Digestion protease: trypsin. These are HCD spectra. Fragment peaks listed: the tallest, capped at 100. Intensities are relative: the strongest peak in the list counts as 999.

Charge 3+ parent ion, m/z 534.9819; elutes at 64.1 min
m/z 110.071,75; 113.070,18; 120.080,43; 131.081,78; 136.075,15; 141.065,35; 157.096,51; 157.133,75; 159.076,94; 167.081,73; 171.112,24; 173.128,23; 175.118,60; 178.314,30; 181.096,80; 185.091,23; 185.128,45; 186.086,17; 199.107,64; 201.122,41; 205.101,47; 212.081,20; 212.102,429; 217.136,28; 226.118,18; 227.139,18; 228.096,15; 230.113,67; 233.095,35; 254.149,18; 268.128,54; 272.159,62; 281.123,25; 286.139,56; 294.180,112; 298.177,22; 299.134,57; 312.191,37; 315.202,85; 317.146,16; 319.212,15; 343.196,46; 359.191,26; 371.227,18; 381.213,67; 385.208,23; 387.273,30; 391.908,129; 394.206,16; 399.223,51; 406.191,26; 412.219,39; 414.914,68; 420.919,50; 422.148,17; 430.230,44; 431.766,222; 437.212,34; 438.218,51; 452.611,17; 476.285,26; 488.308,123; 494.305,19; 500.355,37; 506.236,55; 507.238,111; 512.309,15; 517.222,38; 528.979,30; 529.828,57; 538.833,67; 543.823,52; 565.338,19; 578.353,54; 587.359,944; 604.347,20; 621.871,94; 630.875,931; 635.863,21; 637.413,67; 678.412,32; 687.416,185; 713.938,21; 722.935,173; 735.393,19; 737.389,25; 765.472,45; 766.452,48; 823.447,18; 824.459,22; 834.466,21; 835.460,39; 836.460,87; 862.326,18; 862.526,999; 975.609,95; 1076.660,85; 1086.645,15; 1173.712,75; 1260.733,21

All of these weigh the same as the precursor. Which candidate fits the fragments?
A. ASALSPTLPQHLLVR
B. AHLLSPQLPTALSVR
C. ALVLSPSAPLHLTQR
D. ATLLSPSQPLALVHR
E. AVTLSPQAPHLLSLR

A
Per candidate, the matched b and y ions number 23 for A, 3 for B, 5 for C, 2 for D and 4 for E.

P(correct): 99%
Peak labels: 110.071 [Imm-H], 131.081 [a(2)], 141.065 [b(2)-H2O], 157.096 [int. SP-CO], 157.133 [int. AL-CO], 159.076 [b(2)], 167.081 [int. SP-H2O], 171.112 [int. PT-CO], 173.128 [int. LS-CO], 175.118 [y(1)], 181.096 [int. PT-H2O], 185.091 [int. SP], 185.128 [int. AL], 199.107 [int. PT], 201.122 [int. LS], 212.102 [b(3)-H2O], 226.118 [int. PQ], 230.113 [b(3)], 254.149 [int. SAL-H2O], 268.128 [int. SPT-H2O], 272.159 [int. SAL], 286.139 [int. SPT], 294.180 [int. PTL-H2O], 298.177 [int. LSP], 312.191 [int. PTL], 315.202 [a(4)], 319.212 [y(5)²⁺], 343.196 [b(4)], 359.191 [int. SALS], 387.273 [y(3)], 399.223 [int. LSPT], 412.219 [b(5)-H2O], 430.230 [b(5)], 431.766 [y(7)²⁺], 488.308 [y(8)²⁺], 500.355 [y(4)], 528.979 [prec-H2O³⁺], 529.828 [y(9)-H2O²⁺], 538.833 [y(9)²⁺], 578.353 [y(10)-H2O²⁺], 587.359 [y(10)²⁺], 621.871 [y(11)-H2O²⁺], 630.875 [y(11)²⁺], 637.413 [y(5)], 678.412 [y(12)-H2O²⁺], 687.416 [y(12)²⁺], 722.935 [y(13)²⁺], 765.472 [y(6)], 766.452 [y(14)²⁺], 862.526 [y(7)], 975.609 [y(8)], 1076.660 [y(9)], 1173.712 [y(10)], 1260.733 [y(11)]